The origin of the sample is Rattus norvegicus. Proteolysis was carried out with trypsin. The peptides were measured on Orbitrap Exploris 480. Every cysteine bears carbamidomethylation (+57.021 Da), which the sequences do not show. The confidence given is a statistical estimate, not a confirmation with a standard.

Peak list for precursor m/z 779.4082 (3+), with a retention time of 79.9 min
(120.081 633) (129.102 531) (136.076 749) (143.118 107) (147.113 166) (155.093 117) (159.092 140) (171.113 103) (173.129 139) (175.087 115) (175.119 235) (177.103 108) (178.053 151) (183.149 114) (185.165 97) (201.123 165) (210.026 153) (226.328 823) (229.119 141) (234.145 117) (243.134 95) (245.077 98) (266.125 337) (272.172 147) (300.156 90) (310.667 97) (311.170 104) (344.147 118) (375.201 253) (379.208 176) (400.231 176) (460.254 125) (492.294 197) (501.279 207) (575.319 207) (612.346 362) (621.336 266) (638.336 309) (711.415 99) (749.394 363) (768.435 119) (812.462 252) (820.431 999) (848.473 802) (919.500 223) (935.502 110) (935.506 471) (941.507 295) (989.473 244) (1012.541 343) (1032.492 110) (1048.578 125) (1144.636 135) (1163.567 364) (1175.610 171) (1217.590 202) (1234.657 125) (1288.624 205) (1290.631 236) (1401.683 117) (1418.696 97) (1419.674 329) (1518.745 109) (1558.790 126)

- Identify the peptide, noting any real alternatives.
  KGIEFPMADLDALSPIHTPQR [0.99]

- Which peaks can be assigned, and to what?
  * 120.081 = immonium F
* 175.119 = y1
* 300.156 = internal GIE
* 310.667 = y5-H2O 2+
* 344.147 = internal DLD
* 400.231 = y3
* 501.279 = y4
* 575.319 = b5
* 638.336 = y5
* 848.473 = y7
* 935.506 = y8
* 989.473 = b9
* 1217.590 = b11
* 1234.657 = y11
* 1288.624 = b12
Apparently also in the isolation window: HQILEQAVEDYAETVHQLSK/3 at m/z 780.06, with y1 147.113, y2 234.145, b2 266.125, b3 379.208, b4 492.294, y5 612.346, b5 621.336, y6 711.415, b6 749.394, y7 812.462, b7 820.431, b8 919.500, y8 941.507, y9 1012.541, b10 1163.567, y10 1175.610, y11 1290.631, y12 1419.674, y13 1518.745